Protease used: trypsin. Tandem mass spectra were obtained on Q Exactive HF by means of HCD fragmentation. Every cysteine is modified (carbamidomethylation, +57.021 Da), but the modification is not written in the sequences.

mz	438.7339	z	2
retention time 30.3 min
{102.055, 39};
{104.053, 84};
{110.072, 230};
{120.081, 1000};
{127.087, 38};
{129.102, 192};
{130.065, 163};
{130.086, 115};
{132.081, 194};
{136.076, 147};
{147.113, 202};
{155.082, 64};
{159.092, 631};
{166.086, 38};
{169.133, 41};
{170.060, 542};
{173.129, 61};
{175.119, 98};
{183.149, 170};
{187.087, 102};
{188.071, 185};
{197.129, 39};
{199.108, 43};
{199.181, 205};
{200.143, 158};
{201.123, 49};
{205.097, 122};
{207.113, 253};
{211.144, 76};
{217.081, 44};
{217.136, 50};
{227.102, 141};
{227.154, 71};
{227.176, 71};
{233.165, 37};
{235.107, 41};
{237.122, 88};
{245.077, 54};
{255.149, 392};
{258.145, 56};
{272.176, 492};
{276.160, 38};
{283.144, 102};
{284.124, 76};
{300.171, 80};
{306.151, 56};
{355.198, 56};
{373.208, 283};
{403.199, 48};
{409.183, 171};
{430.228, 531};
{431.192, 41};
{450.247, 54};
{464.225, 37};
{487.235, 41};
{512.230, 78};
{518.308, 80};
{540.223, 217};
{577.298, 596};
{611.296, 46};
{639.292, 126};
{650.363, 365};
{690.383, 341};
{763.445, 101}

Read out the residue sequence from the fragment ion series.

Precursor m/z = 438.7339, charge = 2+, neutral mass = 875.453 Da.

The y-ion series, read from the C-terminus, with a start of 19.018 (water plus a proton):
y1 147.113: +128.095 = K
y3 373.208: +226.095 = a gap (could be E + P, in either order)
y4 430.228: +57.020 = G
y5 577.298: +147.070 = F
y6 690.383: +113.085 = L/I
MH+ - last y ion: 186.08 = W

Partial sequence: WLFG{226.095}K. Read L as L or I.

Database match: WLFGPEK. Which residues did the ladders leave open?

Gap 226.095 -> PE (226.095)
Total: 875.454 Da calculated, 875.453 Da from the precursor.

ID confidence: 0.99
Assignments: 102.055 Imm-E; 120.081 Imm-F; 127.087 internal-GP-CO; 129.102 y1-H2O; 130.086 y1-NH3; 147.113 y1; 155.082 internal-GP; 159.092 Imm-W; 199.108 internal-PE-CO; 205.097 internal-FG; 227.102 internal-PE; 258.145 y2-H2O; 272.176 a2; 284.124 internal-GPE; 300.171 b2; 355.198 y3-H2O; 373.208 y3; 430.228 y4; 431.192 internal-FGPE; 577.298 y5; 690.383 y6